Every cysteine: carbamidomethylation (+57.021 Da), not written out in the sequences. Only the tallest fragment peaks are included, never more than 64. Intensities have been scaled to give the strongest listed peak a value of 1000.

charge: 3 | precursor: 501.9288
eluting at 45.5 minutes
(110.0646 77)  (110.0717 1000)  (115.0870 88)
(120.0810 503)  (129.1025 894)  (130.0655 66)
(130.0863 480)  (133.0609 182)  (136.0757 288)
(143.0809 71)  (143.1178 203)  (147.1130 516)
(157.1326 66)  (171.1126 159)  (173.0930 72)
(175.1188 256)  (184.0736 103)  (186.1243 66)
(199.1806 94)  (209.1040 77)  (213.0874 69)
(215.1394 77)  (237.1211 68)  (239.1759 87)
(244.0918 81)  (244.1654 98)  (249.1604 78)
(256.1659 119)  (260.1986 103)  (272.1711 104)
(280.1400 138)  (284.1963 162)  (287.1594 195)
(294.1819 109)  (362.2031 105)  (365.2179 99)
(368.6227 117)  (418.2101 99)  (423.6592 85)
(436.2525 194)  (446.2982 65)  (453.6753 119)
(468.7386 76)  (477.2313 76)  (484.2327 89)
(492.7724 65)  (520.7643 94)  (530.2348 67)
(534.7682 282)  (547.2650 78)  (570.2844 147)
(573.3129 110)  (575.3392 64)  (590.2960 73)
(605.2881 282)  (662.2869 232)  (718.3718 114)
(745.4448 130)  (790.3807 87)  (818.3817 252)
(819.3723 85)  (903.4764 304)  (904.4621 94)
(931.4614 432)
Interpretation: DQFRDVGLHAAFK, secure, 99%
Modified residues: none | Molecular formula: C68H102N20O19 | Theoretical neutral mass: 1502.7630 Da | Explained intensity: 60% | Backbone bonds with an ion: 9 of 12 | Observed mass: 1502.765 Da
Peak annotations:
y1+ 147.1130
y2+ 294.1819
y3+ 365.2179
y4+ 436.2525
y5+ 573.3129
y5++ 287.1594
b2+ 244.0918
b4+ 547.2650
b5+ 662.2869
b7+ 818.3817
b8+ 931.4614
b9++ 534.7682
b10++ 570.2844
y1-H2O+ 129.1025
y1-NH3+ 130.0863
b4-NH3+ 530.2348
a7+ 790.3807
int AA-CO 115.0870
int AA 143.0809
int GL-CO 143.1178
int GL 171.1126
int HA 209.1040
int HAA 280.1400
H immonium 110.0717
F immonium 120.0810

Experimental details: Proteins were digested with trypsin. Spectra were recorded on Q Exactive using HCD fragmentation.